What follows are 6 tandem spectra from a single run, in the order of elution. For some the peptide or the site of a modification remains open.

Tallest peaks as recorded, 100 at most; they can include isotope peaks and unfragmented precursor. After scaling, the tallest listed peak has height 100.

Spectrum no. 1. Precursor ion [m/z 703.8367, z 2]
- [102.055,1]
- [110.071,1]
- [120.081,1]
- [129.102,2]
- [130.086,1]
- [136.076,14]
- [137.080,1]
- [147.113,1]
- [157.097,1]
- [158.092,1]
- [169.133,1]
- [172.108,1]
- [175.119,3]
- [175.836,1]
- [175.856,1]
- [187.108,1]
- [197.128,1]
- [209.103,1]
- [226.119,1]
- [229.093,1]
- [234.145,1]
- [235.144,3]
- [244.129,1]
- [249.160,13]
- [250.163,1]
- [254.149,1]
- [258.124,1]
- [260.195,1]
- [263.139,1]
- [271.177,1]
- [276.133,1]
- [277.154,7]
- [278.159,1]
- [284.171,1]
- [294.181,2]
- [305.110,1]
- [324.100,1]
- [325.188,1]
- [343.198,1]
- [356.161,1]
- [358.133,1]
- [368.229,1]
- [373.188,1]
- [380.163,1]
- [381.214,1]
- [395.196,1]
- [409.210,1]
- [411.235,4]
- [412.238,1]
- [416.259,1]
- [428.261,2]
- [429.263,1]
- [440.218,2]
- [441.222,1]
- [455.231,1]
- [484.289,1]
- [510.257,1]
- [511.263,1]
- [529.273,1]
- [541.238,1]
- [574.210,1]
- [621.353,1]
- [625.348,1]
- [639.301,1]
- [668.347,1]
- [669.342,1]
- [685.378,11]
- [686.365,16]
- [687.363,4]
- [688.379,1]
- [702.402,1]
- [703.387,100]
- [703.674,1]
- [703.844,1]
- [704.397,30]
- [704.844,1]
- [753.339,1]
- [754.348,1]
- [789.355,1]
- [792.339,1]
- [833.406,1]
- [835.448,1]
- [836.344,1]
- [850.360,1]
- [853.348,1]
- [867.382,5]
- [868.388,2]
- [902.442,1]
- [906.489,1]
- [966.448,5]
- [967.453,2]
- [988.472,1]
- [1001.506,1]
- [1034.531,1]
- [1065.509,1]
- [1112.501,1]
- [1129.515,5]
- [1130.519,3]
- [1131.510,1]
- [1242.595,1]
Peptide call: YLYVNNETDFK picked at isotope +1
Probability: 99%
Mods: none | Bond coverage: 10 of 10 | Observed mass: 1405.659 Da (M+1 peak)
Interpreted peaks: 102.055 = immonium E; 120.081 = immonium F; 129.102 = y1-H2O; 130.086 = y1-NH3; 136.076 = immonium Y; 137.080 = immonium Y isotope; 147.113 = y1; 229.093 = NN internal; 235.144 = YV-CO internal; 249.160 = a2; 250.163 = a2 isotope; 263.139 = YV internal; 277.154 = b2; 278.159 = b2 isotope; 294.181 = y2; 358.133 = NNE internal; 409.210 = y3; 440.218 = b3; 441.222 = b3 isotope; 510.257 = y4; 511.263 = y4 isotope; 639.301 = y5; 753.339 = y6; 754.348 = y6 isotope; 850.360 = y7-NH3; 867.382 = y7; 868.388 = y7 isotope; 966.448 = y8; 967.453 = y8 isotope; 1112.501 = b9; 1129.515 = y9; 1130.519 = y9 isotope; 1242.595 = y10

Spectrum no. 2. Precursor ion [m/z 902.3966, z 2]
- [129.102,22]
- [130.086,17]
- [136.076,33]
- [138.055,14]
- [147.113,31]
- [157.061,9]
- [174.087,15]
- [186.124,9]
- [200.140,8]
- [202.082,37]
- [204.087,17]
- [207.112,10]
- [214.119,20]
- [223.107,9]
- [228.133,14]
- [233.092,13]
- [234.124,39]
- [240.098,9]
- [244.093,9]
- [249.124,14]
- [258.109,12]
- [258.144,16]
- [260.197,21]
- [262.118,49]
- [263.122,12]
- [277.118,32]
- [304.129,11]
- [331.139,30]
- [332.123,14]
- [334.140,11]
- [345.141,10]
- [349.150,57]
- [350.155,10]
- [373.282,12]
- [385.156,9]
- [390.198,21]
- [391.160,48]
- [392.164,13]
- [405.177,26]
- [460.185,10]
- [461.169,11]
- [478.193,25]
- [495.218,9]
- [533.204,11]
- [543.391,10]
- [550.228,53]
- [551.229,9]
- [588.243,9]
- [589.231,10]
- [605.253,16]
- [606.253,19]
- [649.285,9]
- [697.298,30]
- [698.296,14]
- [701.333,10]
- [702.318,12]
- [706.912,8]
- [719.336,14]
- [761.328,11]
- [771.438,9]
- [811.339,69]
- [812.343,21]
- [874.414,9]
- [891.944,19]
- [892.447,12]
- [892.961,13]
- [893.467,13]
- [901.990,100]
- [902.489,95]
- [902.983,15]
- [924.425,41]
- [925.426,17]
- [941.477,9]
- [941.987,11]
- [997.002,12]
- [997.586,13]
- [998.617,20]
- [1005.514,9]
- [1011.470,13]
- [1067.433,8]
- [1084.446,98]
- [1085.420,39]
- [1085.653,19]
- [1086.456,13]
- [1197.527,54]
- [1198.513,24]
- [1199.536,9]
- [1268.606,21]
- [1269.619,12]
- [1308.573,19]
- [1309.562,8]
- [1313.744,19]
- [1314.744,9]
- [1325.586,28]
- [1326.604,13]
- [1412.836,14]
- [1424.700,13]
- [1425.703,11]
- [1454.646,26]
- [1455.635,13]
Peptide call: NSFEQLC[Carbamidomethyl]INFC[Carbamidomethyl]NEK picked at isotope +1
Probability: 99%
Mods: carbamidomethylation on C7 and carbamidomethylation on C11 | Bond coverage: 11 of 13 | Observed mass: 1802.779 Da (M+1 peak)
Interpreted peaks: 129.102 = y1-H2O; 130.086 = y1-NH3; 147.113 = y1; 174.087 = a2; 200.140 = IN-CO internal; 202.082 = b2; 228.133 = IN internal; 234.124 = NF-CO internal; 240.098 = EQ-H2O internal; 244.093 = NE internal; 249.124 = FE-CO internal; 258.109 = EQ internal; 258.144 = y2-H2O; 262.118 = NF internal; 263.122 = NF internal isotope; 277.118 = FE internal; 331.139 = b3-H2O; 332.123 = b3-NH3; 349.150 = b3; 350.155 = b3 isotope; 390.198 = y3; 405.177 = FEQ internal; 460.185 = b4-H2O; 461.169 = b4-NH3; 478.193 = b4; 533.204 = y4-NH3; 550.228 = y4; 551.229 = y4 isotope; 588.243 = b5-H2O; 589.231 = b5-NH3; 606.253 = b5; 697.298 = y5; 698.296 = y5 isotope; 719.336 = b6; 811.339 = y6; 812.343 = y6 isotope; 924.425 = y7; 925.426 = y7 isotope; 1067.433 = y8-NH3; 1084.446 = y8; 1197.527 = y9; 1308.573 = y10-NH3; 1325.586 = y10; 1454.646 = y11

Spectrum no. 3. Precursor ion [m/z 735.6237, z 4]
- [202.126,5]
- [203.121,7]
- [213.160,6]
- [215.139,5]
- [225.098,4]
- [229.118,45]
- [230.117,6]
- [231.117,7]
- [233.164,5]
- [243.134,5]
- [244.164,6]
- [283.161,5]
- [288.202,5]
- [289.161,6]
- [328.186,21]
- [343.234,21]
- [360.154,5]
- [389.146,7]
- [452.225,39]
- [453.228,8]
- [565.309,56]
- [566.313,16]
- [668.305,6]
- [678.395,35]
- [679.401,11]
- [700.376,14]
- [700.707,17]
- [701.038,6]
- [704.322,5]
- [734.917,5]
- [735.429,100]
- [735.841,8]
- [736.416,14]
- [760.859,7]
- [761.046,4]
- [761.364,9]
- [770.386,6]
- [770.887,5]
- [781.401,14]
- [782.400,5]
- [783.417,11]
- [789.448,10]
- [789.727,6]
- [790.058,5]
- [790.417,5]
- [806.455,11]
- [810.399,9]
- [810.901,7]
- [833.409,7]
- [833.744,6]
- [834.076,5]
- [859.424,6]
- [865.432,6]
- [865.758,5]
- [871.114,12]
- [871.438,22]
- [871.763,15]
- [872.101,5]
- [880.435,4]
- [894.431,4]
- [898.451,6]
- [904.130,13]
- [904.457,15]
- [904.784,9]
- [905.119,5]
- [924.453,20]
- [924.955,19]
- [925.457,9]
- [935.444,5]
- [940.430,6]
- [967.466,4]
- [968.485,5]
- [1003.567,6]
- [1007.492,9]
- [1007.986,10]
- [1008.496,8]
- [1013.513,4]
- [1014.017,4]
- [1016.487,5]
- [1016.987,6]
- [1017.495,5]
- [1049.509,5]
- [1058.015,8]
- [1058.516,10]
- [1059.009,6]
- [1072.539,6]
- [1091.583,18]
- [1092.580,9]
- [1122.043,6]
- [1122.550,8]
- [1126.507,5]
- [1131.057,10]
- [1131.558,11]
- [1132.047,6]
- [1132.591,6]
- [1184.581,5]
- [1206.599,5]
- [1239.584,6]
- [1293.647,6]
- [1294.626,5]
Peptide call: DLVLMSHLQETIQHSDPSTQILYNR picked at isotope +1
Probability: 99%
Mods: none | Bond coverage: 13 of 24 | Observed mass: 2938.466 Da (M+1 peak)
Interpreted peaks: 213.160 = LV internal; 215.139 = TI internal; 225.098 = SH internal; 229.118 = b2; 283.161 = y4^2; 289.161 = y2; 328.186 = b3; 452.225 = y3; 453.228 = y3 isotope; 565.309 = y4; 566.313 = y4 isotope; 678.395 = y5; 679.401 = y5 isotope; 789.727 = y20^3; 790.058 = y20^3 isotope; 806.455 = y6; 833.409 = y21^3; 833.744 = y21^3 isotope; 834.076 = y21^3 2nd isotope; 871.114 = y22^3; 904.130 = y23^3; 904.457 = y23^3 isotope; 904.784 = y23^3 2nd isotope; 905.119 = y23^3 3rd isotope; 924.453 = b16^2; 924.955 = b16^2 isotope; 925.457 = b16^2 2nd isotope; 1007.492 = b18-H2O^2; 1007.986 = b18-H2O^2 isotope; 1008.496 = b18-H2O^2 2nd isotope; 1016.487 = b18^2; 1016.987 = b18^2 isotope; 1017.495 = b18^2 2nd isotope; 1058.015 = b19-H2O^2; 1058.516 = b19-H2O^2 isotope; 1059.009 = b19-H2O^2 2nd isotope; 1091.583 = y9; 1092.580 = y9 isotope; 1122.043 = b20-H2O^2; 1122.550 = b20-H2O^2 isotope; 1131.057 = b20^2; 1131.558 = b20^2 isotope; 1206.599 = y10; 1293.647 = y11

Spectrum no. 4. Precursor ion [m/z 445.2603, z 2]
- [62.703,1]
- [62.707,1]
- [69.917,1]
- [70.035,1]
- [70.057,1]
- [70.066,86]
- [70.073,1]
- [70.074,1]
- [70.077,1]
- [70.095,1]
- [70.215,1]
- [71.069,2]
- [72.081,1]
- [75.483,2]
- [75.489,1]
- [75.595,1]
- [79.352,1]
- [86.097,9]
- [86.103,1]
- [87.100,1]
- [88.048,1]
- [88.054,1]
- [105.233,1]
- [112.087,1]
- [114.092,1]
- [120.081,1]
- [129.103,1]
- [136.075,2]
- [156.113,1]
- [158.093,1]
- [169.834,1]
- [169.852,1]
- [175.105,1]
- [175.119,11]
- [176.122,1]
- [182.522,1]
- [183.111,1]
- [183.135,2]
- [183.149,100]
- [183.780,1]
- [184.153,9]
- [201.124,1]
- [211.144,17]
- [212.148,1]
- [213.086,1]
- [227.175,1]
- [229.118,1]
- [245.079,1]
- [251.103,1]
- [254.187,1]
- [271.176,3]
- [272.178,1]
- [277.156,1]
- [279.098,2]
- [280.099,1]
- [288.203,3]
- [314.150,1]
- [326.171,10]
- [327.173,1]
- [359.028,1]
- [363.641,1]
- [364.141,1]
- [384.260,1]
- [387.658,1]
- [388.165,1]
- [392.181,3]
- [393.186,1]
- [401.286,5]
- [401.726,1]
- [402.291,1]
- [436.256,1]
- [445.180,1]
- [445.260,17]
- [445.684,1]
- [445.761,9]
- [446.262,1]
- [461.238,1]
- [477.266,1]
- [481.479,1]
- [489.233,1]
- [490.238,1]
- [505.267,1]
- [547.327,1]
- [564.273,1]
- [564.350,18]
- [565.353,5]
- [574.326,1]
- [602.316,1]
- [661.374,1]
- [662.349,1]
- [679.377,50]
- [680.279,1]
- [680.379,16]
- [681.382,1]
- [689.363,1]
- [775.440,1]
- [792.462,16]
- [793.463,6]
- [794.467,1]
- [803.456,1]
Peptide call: PIDYLLR
Probability: 99%
Mods: none | Bond coverage: 6 of 6 | Observed mass: 888.506 Da | Specificity: one end was not made by the enzyme
Interpreted peaks: 70.066 = immonium P; 86.097 = immonium L/I; 87.100 = immonium L/I isotope; 112.087 = immonium R-NH3; 136.075 = immonium Y; 158.093 = y1-NH3; 175.119 = y1; 176.122 = y1 isotope; 183.149 = a2; 184.153 = a2 isotope; 201.124 = ID-CO internal; 211.144 = b2; 212.148 = b2 isotope; 227.175 = LL internal; 229.118 = ID internal; 251.103 = DY-CO internal; 271.176 = y2-NH3; 272.178 = y2-NH3 isotope; 277.156 = YL internal; 279.098 = DY internal; 280.099 = DY internal isotope; 288.203 = y2; 326.171 = b3; 327.173 = b3 isotope; 384.260 = y3-NH3; 392.181 = IDY internal; 393.186 = IDY internal isotope; 401.286 = y3; 402.291 = y3 isotope; 436.256 = precursor-H2O^2; 445.260 = precursor^2; 445.761 = precursor^2 isotope; 446.262 = precursor^2 2nd isotope; 461.238 = a4; 489.233 = b4; 490.238 = b4 isotope; 505.267 = IDYL internal; 547.327 = y4-NH3; 564.350 = y4; 565.353 = y4 isotope; 574.326 = a5; 602.316 = b5; 662.349 = y5-NH3; 679.377 = y5; 680.379 = y5 isotope; 681.382 = y5 2nd isotope; 775.440 = y6-NH3; 792.462 = y6; 793.463 = y6 isotope; 794.467 = y6 2nd isotope

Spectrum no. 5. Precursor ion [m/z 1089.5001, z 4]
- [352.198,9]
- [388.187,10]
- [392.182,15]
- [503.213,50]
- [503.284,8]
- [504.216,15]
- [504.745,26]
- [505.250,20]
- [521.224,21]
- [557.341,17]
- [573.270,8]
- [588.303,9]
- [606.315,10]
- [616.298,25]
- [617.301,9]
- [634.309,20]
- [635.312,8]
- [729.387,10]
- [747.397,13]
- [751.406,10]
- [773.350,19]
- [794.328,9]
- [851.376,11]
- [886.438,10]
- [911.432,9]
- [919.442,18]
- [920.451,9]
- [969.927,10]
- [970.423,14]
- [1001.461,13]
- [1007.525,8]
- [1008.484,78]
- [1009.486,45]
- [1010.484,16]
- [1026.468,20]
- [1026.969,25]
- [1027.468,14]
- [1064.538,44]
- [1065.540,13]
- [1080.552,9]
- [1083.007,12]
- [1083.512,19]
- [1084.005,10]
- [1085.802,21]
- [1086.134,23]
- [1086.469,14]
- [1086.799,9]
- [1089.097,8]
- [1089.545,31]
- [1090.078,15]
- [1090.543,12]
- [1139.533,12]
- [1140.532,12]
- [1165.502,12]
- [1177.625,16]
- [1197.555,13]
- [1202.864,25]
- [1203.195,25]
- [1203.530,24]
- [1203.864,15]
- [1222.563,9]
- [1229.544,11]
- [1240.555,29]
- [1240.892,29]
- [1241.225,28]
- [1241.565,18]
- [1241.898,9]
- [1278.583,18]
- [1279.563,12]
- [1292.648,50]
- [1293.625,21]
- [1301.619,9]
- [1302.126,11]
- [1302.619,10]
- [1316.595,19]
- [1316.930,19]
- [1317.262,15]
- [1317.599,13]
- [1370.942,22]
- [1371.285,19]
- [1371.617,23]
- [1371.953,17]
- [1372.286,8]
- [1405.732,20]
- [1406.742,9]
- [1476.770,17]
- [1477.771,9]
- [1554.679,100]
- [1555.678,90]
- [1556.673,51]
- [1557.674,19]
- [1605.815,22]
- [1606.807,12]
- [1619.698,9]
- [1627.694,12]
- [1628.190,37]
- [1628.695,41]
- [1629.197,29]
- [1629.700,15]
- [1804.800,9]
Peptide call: ELYDLIITHPPETNMQDFFEN[Deamidated]HIPASC[Carbamidomethyl]MPC[Carbamidomethyl]TFGGELK picked at isotope +2
Probability: 65%
Close rivals: ELYDLIITHPPETN[Deamidated]MQDFFENHIPASC[Carbamidomethyl]MPC[Carbamidomethyl]TFGGELK picked at isotope +2 (prob. 15%); ELYDLIITHPPETNMQDFFENHIPASC[Carbamidomethyl]MPC[Carbamidomethyl]TFGGELK picked at isotope +3 (prob. 5%); other (prob. 15%)
Either deamidation, or the instrument picked a heavier isotope.
Observed mass: 4353.971 Da (M+2 peak)
Interpreted peaks under the best match: 352.198 = ITH internal; 388.187 = b3-H2O; 392.182 = LYD internal; 503.213 = b4-H2O; 503.284 = y5; 504.216 = b4-H2O isotope; 504.745 = y9^2; 505.250 = y9^2 isotope; 521.224 = b4; 606.315 = a5; 616.298 = b5-H2O; 617.301 = b5-H2O isotope; 634.309 = b5; 635.312 = b5 isotope; 729.387 = b6-H2O; 747.397 = b6; 751.406 = y7; 911.432 = y8; 1008.484 = y9; 1009.486 = y9 isotope; 1010.484 = y9 2nd isotope; 1085.802 = y28^3; 1086.134 = y28^3 isotope; 1086.469 = y28^3 2nd isotope; 1086.799 = y28^3 3rd isotope; 1139.533 = y10; 1140.532 = y10 isotope; 1177.625 = b10-H2O; 1202.864 = y31^3; 1203.195 = y31^3 isotope; 1203.530 = y31^3 2nd isotope; 1203.864 = y31^3 3rd isotope; 1229.544 = y21^2; 1240.555 = y32^3; 1240.892 = y32^3 isotope; 1241.225 = y32^3 2nd isotope; 1241.565 = y32^3 3rd isotope; 1316.595 = y34^3; 1316.930 = y34^3 isotope; 1317.262 = y34^3 2nd isotope; 1317.599 = y34^3 3rd isotope; 1370.942 = y35^3; 1371.285 = y35^3 isotope; 1371.617 = y35^3 2nd isotope; 1371.953 = y35^3 3rd isotope; 1554.679 = y14; 1555.678 = y14 isotope; 1556.673 = y14 2nd isotope; 1557.674 = y14 3rd isotope; 1628.190 = y28^2; 1628.695 = y28^2 isotope; 1629.197 = y28^2 2nd isotope; 1629.700 = y28^2 3rd isotope; 1804.800 = y16

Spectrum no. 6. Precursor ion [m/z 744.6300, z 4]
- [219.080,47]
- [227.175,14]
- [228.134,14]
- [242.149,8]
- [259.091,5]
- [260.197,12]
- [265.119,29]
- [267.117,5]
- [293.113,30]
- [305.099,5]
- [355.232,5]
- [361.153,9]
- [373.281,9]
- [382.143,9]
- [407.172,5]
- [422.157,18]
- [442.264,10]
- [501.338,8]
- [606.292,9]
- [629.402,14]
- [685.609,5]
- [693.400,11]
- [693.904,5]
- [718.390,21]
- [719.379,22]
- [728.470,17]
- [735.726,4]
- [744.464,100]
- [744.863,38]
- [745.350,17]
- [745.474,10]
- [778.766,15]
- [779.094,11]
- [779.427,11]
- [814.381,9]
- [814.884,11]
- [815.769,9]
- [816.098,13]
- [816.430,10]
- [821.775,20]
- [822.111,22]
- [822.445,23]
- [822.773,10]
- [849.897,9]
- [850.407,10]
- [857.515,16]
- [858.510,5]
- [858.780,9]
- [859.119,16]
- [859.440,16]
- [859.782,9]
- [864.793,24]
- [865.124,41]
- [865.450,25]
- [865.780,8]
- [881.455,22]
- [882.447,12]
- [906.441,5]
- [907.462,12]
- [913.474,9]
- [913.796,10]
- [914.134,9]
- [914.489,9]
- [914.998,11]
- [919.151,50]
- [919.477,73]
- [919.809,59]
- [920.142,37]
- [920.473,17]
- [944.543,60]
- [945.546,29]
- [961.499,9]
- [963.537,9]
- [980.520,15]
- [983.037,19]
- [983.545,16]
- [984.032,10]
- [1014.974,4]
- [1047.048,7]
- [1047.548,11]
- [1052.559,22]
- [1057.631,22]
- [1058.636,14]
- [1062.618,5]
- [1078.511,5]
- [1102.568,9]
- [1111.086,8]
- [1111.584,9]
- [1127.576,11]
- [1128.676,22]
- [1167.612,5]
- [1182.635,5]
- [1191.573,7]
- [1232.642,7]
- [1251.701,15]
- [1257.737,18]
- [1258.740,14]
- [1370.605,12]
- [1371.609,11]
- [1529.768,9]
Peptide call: SMYEELQQHAEELKEALSEVQQLLK picked at isotope +2
Probability: 99%
Mods: none | Bond coverage: 18 of 24 | Observed mass: 2974.491 Da (M+2 peak)
Interpreted peaks: 219.080 = b2; 227.175 = LL internal; 228.134 = VQ internal; 242.149 = LQ internal; 259.091 = EE internal; 260.197 = y2; 265.119 = YE-CO internal; 293.113 = YE internal; 355.232 = QLL internal; 373.281 = y3; 382.143 = b3; 422.157 = YEE internal; 442.264 = LKEA internal; 501.338 = y4; 629.402 = y5; 693.400 = y12^2; 693.904 = y12^2 isotope; 728.470 = y6; 778.766 = y20^3; 779.094 = y20^3 isotope; 779.427 = y20^3 2nd isotope; 821.775 = y21^3; 822.111 = y21^3 isotope; 822.445 = y21^3 2nd isotope; 822.773 = y21^3 3rd isotope; 849.897 = b14-H2O^2; 857.515 = y7; 864.793 = y22^3; 865.124 = y22^3 isotope; 914.489 = y16^2; 914.998 = y16^2 isotope; 919.151 = y23^3; 919.477 = y23^3 isotope; 919.809 = y23^3 2nd isotope; 920.142 = y23^3 3rd isotope; 944.543 = y8; 945.546 = y8 isotope; 983.037 = y17^2; 983.545 = y17^2 isotope; 1047.048 = y18^2; 1047.548 = y18^2 isotope; 1057.631 = y9; 1058.636 = y9 isotope; 1102.568 = y19-NH3^2; 1111.086 = y19^2; 1111.584 = y19^2 isotope; 1128.676 = y10

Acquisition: Source species: Psylliodes chrysocephalus. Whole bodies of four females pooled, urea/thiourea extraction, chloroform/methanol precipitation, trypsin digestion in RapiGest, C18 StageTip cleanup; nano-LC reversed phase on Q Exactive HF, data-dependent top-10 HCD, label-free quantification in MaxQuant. Sample conditions: material: whole body, adult females (pool of 4). Protein digestion was performed with trypsin. These are HCD spectra.